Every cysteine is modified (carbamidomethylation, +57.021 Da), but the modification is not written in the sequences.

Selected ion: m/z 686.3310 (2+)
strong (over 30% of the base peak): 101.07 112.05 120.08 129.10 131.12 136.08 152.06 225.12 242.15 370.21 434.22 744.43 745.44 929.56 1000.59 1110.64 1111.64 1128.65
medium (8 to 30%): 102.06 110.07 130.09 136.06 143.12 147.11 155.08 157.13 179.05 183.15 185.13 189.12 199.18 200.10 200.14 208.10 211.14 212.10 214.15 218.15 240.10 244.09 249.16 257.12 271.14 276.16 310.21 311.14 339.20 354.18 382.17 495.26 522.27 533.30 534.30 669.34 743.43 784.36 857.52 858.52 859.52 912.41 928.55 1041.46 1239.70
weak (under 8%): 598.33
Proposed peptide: HIEAAFDQEAAAV (80%); alternatively another sequence or form (20%)
Measured neutral mass: 1370.647 Da
Assignments: 101.07 [immonium Q]; 102.06 [immonium E]; 110.07 [immonium H]; 120.08 [immonium F]; 189.12 [y2]; 242.15 [y3-18]; 522.27 [b5]; 669.34 [b6]; 784.36 [b7]; 912.41 [b8]; 1041.46 [b9]

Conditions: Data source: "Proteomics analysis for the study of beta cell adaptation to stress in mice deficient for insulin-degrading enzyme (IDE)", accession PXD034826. Sample species: Mus musculus. The sample: strain: NOD; material: pancreatic islets. Proteins were proteolysed with trypsin. The measurements were made on timsTOF. Where isotope peaks gave a fragment's charge, it was converted to its singly charged m/z.